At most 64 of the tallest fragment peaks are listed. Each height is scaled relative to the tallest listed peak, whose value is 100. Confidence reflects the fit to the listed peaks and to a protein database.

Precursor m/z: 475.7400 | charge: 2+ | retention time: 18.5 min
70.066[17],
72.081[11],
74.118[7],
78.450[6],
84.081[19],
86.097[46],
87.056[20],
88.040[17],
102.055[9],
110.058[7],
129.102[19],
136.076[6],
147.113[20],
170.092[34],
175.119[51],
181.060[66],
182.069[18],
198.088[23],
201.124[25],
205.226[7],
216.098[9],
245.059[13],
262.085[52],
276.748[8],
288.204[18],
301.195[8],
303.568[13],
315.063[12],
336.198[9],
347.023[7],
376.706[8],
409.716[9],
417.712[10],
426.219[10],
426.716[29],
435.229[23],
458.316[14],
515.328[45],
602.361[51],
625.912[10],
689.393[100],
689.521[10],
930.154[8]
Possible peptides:
* NM[+15.9949]SSGGILR - high
Mods: oxidation on M2; Molecular formula: C37H67N13O14S; Monoisotopic mass: 949.4651 Da; Mass error: +0.3 ppm; Share of listed intensity explained: 48%; From protein: Lipopolysaccharide-responsive and beige-like anchor protein (LRBA, A0A3Q1MGD3); Location: 1431-1439; Species: Bos taurus; Stretches of unproven order: N1-M2, G5-I7
Assignments: 86.097: imm(L/I), 87.056: a(1), 175.119: y(1), 198.088: b(2)-CH4SO, 245.059: b(2)-NH3, 262.085: b(2), 288.204: y(2), 336.198: y(7)-H2O^2, 409.716: y(8)-H2O^2, 515.328: y(5), 602.361: y(6), 689.393: y(7)

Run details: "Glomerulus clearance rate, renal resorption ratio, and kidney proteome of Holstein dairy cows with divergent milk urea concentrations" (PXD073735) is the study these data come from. The sample comes from Bos taurus. Experimental condition: strain: German Holstein; material: kidney cortex and medulla; medium: total mixed ration, 15% crude protein. Protease used: trypsin. Acquired on Q Exactive HF.